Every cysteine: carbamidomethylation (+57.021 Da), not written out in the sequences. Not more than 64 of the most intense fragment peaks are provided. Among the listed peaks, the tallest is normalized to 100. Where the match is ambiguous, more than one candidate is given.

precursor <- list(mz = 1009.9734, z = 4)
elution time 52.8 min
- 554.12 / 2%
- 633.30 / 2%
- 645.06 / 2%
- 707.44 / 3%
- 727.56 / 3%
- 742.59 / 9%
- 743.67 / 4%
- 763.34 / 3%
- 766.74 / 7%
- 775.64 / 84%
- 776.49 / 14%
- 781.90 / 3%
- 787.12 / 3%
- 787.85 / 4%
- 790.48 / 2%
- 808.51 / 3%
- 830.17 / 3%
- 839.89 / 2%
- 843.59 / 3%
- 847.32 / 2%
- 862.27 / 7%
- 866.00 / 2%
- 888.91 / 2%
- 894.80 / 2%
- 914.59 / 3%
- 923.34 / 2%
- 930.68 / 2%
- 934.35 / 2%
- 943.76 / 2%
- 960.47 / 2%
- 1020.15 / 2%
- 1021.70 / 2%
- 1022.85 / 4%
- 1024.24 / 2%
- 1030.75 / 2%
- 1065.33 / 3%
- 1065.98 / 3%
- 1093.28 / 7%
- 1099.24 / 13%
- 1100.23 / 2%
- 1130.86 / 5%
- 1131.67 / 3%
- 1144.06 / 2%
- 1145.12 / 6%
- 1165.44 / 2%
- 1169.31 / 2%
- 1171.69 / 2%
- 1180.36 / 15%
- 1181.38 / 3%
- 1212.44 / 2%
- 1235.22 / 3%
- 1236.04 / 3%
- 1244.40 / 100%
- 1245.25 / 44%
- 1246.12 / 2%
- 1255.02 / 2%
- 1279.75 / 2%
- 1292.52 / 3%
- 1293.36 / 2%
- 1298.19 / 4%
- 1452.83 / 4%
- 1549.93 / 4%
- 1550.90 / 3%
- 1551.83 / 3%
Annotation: 742.59 y6; 843.59 y7; 914.59 y8; 1171.69 y10; 1452.83 y13; 1549.93 y14; 775.64 y14^2; 930.68 b17^2; 1180.36 b22^2; 1244.40 b23^2; 1099.24 b31^3; 743.67 y6 isotope; 1550.90 y14 isotope
Best match: SLPMDHPDSSQHGPPFEGQSQVQPPPSQEATPLQQEK as its M+1 isotope, 90%
PTMs: none
Protein match: Extracellular matrix protein 1 (ECM1, Q16610)
Residues: 54-90
Organism: Homo sapiens
Measured neutral mass: 4035.864 Da (M+1 peak)
Residues whose order the peaks leave open: S1-E17, G18-V22, P25-S27, Q28-E29, P32-K37

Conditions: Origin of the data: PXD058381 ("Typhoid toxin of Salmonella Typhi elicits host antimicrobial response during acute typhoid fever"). Biological source: Homo sapiens. Plasma immunodepleted of 14 abundant proteins (MARS-14), acetone precipitated, S-Trap trypsin digestion; nanoLC (125 min gradient, C18) on Orbitrap Elite, label-free quantification with MaxQuant. Recorded for this sample: material: blood plasma, immunodepleted of 14 abundant proteins. Digestion was done with trypsin. Which instrument and fragmentation? LTQ Orbitrap Elite and CID. Low-resolution MS/MS; allow 0.5 m/z on fragment masses.